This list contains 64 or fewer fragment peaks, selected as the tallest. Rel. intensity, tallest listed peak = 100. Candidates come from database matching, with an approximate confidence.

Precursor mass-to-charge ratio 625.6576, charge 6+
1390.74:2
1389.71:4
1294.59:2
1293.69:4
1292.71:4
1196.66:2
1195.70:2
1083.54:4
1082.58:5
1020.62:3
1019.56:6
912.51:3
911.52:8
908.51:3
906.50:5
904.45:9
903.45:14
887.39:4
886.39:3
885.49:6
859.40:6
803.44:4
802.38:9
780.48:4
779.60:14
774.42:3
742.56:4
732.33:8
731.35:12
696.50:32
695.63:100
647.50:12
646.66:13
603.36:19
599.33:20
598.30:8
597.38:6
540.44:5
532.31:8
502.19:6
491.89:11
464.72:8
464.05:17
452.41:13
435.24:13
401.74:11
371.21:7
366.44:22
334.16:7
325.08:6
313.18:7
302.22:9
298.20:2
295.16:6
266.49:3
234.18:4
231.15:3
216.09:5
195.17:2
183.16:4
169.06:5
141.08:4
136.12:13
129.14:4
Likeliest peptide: RYDPAQATPPPPPLPSQYSQPAPPLSSSSLHIHSK, probability 0.99
Elemental formula: C169H258N46O51 | Mass error: +0.3 ppm | Explained intensity: 57% | Bonds covered: 13 of 34 | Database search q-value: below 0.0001 | Neutral mass: 3747.902 Da
Ion assignments:
ion	m/z
Y immonium	136.12
y2-H2O+	216.09
y2+	234.18
b2-H2O+ or b5++	302.22
b6++	366.44
y3+	371.21
b7++	401.74
b3+	435.24
b8++	452.41
b9-H2O++	491.89
b4+	532.31
b5+ or y5-H2O+	603.36
y13++	695.63
b6+	731.35
a7+	774.42
y15++	779.60
b7+	802.38
b8+	903.45
b8+ isotope	904.45
y8+	908.51
y10+	1082.58
y10+ isotope	1083.54
y11+	1195.70
y11+ isotope	1196.66
y12+	1292.71
y12+ isotope	1293.69
y13+	1389.71
y13+ isotope	1390.74

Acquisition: The sample under study is from Mus musculus. Conditions of this sample: strain: TX1072 female embryonic stem cell line or derived clone; material: embryonic stem cell nuclear extract; extract: anti-FLAG immunoprecipitation, on-bead digest. Proteolysis was carried out with trypsin. Precursors were fragmented using HCD; instrument: Orbitrap Fusion. Fragment tolerance: 0.5 m/z.